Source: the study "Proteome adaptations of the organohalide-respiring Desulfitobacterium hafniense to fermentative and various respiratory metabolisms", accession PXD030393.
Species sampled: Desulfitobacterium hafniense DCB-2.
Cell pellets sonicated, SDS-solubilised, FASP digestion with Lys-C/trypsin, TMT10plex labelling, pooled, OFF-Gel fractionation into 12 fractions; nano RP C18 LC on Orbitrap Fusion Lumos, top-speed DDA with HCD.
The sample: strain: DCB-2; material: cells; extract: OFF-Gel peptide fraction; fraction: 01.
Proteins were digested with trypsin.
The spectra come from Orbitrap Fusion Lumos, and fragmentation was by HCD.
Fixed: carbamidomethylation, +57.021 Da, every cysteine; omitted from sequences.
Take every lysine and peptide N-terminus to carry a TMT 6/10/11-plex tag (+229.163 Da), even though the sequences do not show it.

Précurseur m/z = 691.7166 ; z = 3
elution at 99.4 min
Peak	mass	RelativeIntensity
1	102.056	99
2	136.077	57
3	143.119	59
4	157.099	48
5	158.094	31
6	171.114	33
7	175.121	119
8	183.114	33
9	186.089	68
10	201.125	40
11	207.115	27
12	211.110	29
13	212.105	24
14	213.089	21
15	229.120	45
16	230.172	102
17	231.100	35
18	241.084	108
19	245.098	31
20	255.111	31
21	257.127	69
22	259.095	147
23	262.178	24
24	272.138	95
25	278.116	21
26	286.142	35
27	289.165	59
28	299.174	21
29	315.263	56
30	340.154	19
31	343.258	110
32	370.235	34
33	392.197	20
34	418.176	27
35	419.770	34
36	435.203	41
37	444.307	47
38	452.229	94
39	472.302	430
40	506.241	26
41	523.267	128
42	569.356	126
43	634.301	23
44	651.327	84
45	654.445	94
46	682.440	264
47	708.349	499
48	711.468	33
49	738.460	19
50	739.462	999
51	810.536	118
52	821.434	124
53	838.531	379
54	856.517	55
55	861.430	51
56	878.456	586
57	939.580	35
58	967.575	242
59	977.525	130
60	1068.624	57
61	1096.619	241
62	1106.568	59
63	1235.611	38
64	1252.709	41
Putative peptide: IEPLGVEEVGLGQAYNR (confidence 99%)
Formula: C89[13C]4H150N23[15N]O29
Theoretical neutral mass: 2072.1105 Da
Precursor mass error: +8.4 ppm
Organism: Desulfitobacterium hafniense
Fragment matches: 175.121 y1, 289.165 y2, 452.229 y3, 523.267 y4, 651.327 y5, 708.349 y6, 821.434 y7, 878.456 y8, 977.525 y9, 1106.568 y10, 1235.611 y11, 343.258 b1, 472.302 b2, 569.356 b3, 682.440 b4, 739.462 b5, 838.531 b6, 967.575 b7, 1096.619 b8, 1252.709 b10, 158.094 y1-17, 272.138 y2-17, 435.203 y3-17, 506.241 y4-17, 634.301 y5-17, 861.430 y8-17, 315.263 a1, 444.307 a2, 654.445 a4, 711.468 a5, 810.536 a6, 939.580 a7, 1068.624 a8, 143.119 internal-LG-28, 157.099 internal-GV, 171.114 internal-LG, 186.089 internal-GQ, 201.125 internal-VE-28, 211.110 internal-VE-18, 229.120 internal-VE, 231.100 internal-EE-28, 241.084 internal-EE-18, 257.127 internal-GQA, 259.095 internal-EE, 278.116 internal-YN, 286.142 internal-GVE, 299.174 internal-LGQ, 102.056 imm(E), 136.077 imm(Y), 230.172 whole tag